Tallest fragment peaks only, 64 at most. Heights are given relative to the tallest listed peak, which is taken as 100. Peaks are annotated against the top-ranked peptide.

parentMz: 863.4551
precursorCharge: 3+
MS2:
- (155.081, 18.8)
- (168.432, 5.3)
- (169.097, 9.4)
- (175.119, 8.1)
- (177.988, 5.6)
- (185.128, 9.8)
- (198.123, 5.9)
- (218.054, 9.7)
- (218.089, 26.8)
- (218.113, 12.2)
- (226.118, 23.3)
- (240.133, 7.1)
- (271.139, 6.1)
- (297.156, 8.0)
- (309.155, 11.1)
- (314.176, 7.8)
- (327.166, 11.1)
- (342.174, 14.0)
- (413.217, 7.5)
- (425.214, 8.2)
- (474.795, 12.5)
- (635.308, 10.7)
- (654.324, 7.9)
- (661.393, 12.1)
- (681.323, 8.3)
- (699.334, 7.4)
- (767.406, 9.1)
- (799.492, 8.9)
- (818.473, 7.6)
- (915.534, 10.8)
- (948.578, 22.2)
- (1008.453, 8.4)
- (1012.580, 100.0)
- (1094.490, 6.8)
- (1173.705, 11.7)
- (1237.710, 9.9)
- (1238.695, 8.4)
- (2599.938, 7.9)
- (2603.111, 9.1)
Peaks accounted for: 818.47: y(8), 915.53: y(9), 1012.58: y(10), 1237.71: y(13), 271.14: b(4), 342.17: b(5), 413.22: b(6), 699.33: b(9), 948.58: y(10)-CH4SO, 681.32: b(9)-H2O, 1008.45: b(13)-NH3, 226.12: internal-PAG, 240.13: internal-APA, 297.16: internal-APAG, 327.17: internal-PGTA
Possible peptides:
  GAAAAATGQPGTAPAGTPGAPPLAGM[Oxidation]AIVK - 0.90
Modified residues: oxidation on M26; Formula: C112H186N32O36S; Calculated mass: 2587.3428 Da; Intensity explained: 51%; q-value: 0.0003; Source protein: Transcription intermediary factor 1-beta (TRIM28, Q13263); Location: 525-554; Order not shown by the fragments: G1-A4, T7-Q9, P10-T17, P18-A20, L23-K30

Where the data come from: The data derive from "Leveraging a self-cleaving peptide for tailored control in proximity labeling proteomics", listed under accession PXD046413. The sample comes from Homo sapiens. Sample details: material: cells; extract: streptavidin pull-down of biotinylated proteins. Proteins were cut into peptides with trypsin. Measurements were performed with Q Exactive HF as the instrument. The software merged each recognised isotope cluster into one peak at charge 1.